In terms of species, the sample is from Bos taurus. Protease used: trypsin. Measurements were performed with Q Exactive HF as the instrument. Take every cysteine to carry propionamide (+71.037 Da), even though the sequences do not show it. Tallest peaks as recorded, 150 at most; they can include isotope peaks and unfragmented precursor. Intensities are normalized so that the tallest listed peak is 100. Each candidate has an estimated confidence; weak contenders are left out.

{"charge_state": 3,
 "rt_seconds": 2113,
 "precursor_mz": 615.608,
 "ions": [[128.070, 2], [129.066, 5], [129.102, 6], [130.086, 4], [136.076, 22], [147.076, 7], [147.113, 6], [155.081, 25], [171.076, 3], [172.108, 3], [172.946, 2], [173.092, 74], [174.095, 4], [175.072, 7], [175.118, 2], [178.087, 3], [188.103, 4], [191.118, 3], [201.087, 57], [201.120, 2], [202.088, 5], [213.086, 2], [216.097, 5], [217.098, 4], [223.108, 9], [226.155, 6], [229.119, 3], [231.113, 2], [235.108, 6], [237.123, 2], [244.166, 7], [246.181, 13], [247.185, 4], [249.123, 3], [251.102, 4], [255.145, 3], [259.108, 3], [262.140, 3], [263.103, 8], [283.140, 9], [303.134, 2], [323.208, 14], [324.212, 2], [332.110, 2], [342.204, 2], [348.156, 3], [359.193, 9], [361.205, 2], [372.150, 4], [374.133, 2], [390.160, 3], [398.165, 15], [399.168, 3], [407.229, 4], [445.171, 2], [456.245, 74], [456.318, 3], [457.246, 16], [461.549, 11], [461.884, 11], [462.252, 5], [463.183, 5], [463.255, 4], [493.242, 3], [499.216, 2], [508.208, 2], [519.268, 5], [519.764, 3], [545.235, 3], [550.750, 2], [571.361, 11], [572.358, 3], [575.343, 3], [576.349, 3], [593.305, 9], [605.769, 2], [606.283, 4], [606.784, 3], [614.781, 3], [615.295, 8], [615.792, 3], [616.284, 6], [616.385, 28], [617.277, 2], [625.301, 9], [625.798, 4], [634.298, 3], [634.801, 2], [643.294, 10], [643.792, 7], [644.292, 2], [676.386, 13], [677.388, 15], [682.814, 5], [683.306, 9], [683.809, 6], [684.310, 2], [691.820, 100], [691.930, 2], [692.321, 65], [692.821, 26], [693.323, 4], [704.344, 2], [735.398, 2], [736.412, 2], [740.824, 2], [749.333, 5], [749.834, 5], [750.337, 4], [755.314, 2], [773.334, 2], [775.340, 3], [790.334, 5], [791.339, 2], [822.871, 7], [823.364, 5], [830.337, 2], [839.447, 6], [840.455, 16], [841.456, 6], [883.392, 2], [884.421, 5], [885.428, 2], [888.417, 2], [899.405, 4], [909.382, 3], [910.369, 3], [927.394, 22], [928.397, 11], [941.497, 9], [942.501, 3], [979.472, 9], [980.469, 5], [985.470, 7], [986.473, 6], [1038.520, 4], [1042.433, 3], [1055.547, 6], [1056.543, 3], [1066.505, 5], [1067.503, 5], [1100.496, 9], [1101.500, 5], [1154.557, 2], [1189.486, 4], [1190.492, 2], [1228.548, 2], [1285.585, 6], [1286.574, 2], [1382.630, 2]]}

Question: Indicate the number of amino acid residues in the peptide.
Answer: The peptide is 16 residues long.

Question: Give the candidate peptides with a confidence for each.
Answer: AEFDPGQDTYQHPPKD [0.99]

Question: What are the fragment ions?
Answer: y2 262.140; y3 359.193; y4 456.245; y5 593.305; y7 884.421; y8 985.470; y8++ 493.242; y9 1100.496; y9++ 550.750; y10 1228.548; y11 1285.585; y11++ 643.294; y12 1382.630; y12++ 691.820; y13++ 749.333; y14++ 822.871; b2 201.087; b3 348.156; b4 463.183; y6-NH3 704.344; y10-H2O++ 605.769; y11-H2O++ 634.298; y12-H2O++ 682.814; y12-NH3++ 683.306; y13-NH3++ 740.824; b4-H2O 445.171; a2 173.092; int(PG) 155.081; int(DP) 213.086; int(PK) 226.155; int(FD-CO) 235.108; int(FD) 263.103; int(PGQ) 283.140; int(PPK) 323.208; int(DPGQ) 398.165; int(PGQDT) 499.216; Y immonium 136.076; a2 isotope 174.095; b2 isotope 202.088; int(PPK) isotope 324.212; int(DPGQ) isotope 399.168; y4 isotope 457.246; y11-H2O++ isotope 634.801; y11++ isotope 643.792; y11++ 2nd isotope 644.292; y12-NH3++ isotope 683.809; y12-NH3++ 2nd isotope 684.310; y12++ isotope 692.321; y12++ 2nd isotope 692.821; y12++ 3rd isotope 693.323; y13++ isotope 749.834; y13++ 2nd isotope 750.337; y7 isotope 885.428; y8 isotope 986.473; y9 isotope 1101.500

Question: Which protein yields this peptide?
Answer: Aconitate hydratase, mitochondrial (ACO2, P20004), residues 535 to 550.